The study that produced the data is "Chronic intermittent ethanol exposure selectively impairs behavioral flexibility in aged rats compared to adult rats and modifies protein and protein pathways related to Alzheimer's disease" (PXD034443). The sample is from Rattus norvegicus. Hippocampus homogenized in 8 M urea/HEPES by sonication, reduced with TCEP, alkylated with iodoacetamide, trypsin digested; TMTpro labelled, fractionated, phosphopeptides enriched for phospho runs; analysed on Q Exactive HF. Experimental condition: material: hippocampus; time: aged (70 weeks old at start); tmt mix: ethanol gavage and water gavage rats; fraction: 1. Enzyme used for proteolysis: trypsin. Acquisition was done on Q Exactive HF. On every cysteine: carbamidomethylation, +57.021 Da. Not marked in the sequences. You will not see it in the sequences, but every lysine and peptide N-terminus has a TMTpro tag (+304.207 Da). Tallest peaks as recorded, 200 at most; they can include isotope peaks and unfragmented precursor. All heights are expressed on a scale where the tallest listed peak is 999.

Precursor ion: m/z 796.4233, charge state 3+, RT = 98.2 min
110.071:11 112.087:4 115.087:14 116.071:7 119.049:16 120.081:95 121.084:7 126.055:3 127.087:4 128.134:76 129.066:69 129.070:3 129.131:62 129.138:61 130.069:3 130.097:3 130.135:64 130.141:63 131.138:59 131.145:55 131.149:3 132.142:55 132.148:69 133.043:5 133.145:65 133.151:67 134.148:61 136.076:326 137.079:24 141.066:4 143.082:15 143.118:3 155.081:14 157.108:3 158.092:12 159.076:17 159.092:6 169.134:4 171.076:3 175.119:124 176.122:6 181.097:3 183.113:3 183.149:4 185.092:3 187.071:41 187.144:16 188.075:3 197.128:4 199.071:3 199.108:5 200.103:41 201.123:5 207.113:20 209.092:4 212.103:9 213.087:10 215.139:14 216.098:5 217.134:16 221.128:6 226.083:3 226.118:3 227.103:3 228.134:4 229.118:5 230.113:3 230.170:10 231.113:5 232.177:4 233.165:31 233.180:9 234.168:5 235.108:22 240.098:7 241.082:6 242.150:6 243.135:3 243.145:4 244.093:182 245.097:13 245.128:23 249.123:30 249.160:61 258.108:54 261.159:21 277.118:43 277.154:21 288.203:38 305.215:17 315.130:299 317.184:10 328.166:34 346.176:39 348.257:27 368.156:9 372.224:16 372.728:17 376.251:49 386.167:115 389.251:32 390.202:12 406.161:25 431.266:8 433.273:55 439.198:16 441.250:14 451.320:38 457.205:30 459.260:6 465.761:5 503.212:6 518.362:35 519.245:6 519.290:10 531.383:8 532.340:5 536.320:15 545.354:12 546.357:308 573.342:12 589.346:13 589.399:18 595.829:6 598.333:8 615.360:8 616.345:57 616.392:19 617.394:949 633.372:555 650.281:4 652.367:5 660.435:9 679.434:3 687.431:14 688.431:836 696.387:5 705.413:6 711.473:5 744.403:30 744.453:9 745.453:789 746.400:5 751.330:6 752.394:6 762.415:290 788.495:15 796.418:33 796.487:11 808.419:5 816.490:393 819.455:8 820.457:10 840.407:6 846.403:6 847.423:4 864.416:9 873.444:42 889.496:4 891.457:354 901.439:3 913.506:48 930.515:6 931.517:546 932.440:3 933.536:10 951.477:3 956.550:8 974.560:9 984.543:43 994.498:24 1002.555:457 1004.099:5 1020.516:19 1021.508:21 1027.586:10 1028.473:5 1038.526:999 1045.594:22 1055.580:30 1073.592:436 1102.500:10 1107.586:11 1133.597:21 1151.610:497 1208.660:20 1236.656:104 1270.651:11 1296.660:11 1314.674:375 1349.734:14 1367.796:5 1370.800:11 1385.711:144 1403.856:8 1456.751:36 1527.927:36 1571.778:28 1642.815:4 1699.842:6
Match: AGLAAGADAAYIFEEPFTIR [0.99]
Molecular formula: C104[13C]7H168N24[15N]2O32
Cleavages seen: 19 of 19
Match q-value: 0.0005
Source protein: ATP-dependent 6-phosphofructokinase, muscle type (Pfkm, P47858)
Precursor neutral mass: 2386.248 Da
Residues the ladder does not order: none
Annotated peaks:
- y1, 175.12
- y2, 288.20
- y3, 389.25
- y4, 536.32
- y5, 633.37
- y6, 762.42
- y7, 891.46
- y8, 1038.53
- y9, 1151.61
- y10, 1314.67
- y11, 1385.71
- y12, 1456.75
- y13, 1571.78
- y14, 1642.82
- y15, 1699.84
- b1, 376.25
- b2, 433.27
- b3, 546.36
- b4, 617.39
- b5, 688.43
- b6, 745.45
- b7, 816.49
- b8, 931.52
- b9, 1002.56
- b10, 1073.59
- b11, 1236.66
- b12, 1349.73
- y1-H2O, 157.11
- y1-NH3, 158.09
- y3-NH3, 372.22
- y4-NH3, 519.29
- y5-H2O, 615.36
- y5-NH3, 616.35
- y6-H2O, 744.40
- y7-H2O, 873.44
- y8-H2O, 1020.52
- y8-NH3, 1021.51
- y9-H2O, 1133.60
- y10-H2O, 1296.66
- b8-H2O, 913.51
- b9-H2O, 984.54
- b10-H2O, 1055.58
- a1, 348.26
- a3, 518.36
- a4, 589.40
- a5, 660.44
- a7, 788.50
- a9, 974.56
- a10, 1045.59
- a11, 1208.66
- prec^3+, 796.42
- AA-CO internal, 115.09
- AG internal, 129.07
- AA internal, 143.08
- AD-CO internal, 159.08
- AD internal, 187.07
- TI-CO internal, 187.14
- TI-H2O internal, 197.13
- EP-CO internal, 199.11
- AAG internal, 200.10
- AY-CO internal, 207.11
- EP-H2O internal, 209.09
- TI internal, 215.14
- PF-CO internal, 217.13
- FT-CO internal, 221.13
- EP internal, 227.10
- FT-H2O internal, 231.11
- IF-CO internal, 233.17
- AY internal, 235.11
- GLA internal, 242.15
- GAD internal, 244.09
- PF internal, 245.13
- FT internal, 249.12
- YI-CO internal, 249.16
- ADA internal, 258.11
- IF internal, 261.16
- FE internal, 277.12
- YI internal, 277.15
- AGAD internal, 315.13
- PFT-H2O internal, 328.17
- PFT internal, 346.18
- IFE internal, 390.20
- FEE internal, 406.16
- PFTI internal, 459.26
- FEEP internal, 503.21
- IFEE internal, 519.25
- imm. R-NH3, 112.09
- imm. F, 120.08
- imm. Y, 136.08
- tag ion, 305.22
- reporter, 128.13
- reporter, 129.13
- reporter, 129.14
- reporter, 130.14
- reporter, 130.14
- reporter, 131.14
- reporter, 131.15
- reporter, 131.15
- reporter, 132.14
- reporter, 132.15
- reporter, 133.15
- reporter, 133.15
- reporter, 134.15
- imm. F iso1, 121.08
- imm. Y iso1, 137.08
- y1 iso1, 176.12
- AD internal iso1, 188.08
- IF-CO internal iso1, 234.17
- GAD internal iso1, 245.10